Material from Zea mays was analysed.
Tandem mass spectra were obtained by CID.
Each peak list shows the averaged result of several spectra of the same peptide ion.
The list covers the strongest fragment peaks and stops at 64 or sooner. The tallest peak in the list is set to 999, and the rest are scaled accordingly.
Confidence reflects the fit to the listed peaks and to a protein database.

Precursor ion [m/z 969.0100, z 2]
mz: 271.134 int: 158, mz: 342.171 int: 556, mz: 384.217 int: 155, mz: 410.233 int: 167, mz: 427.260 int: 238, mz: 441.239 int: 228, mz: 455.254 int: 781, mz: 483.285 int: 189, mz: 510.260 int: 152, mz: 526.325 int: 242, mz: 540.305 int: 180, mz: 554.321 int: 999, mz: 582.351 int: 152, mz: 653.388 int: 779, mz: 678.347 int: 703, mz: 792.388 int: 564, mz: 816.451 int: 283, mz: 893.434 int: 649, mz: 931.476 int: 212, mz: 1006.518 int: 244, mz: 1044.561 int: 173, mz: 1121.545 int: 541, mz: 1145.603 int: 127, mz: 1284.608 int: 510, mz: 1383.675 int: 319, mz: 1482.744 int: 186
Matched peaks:
271.134 → b4
342.171 → b5
427.260 → a6
455.254 → b6
510.260 → y4
526.325 → a7
554.321 → b7
653.388 → b8
678.347 → y6
792.388 → y7
816.451 → b9
893.434 → y8
931.476 → b10
1006.518 → y9
1044.561 → b11
1121.545 → y10
1145.603 → b12
1284.608 → y11
1383.675 → y12
1482.744 → y13
Call: GAAAAIVVYDITNPASFTR
Est. probability: 0.99
Mods: none
Theoretical neutral mass: 1936.0054 Da
Backbone bonds with an ion: 11 of 18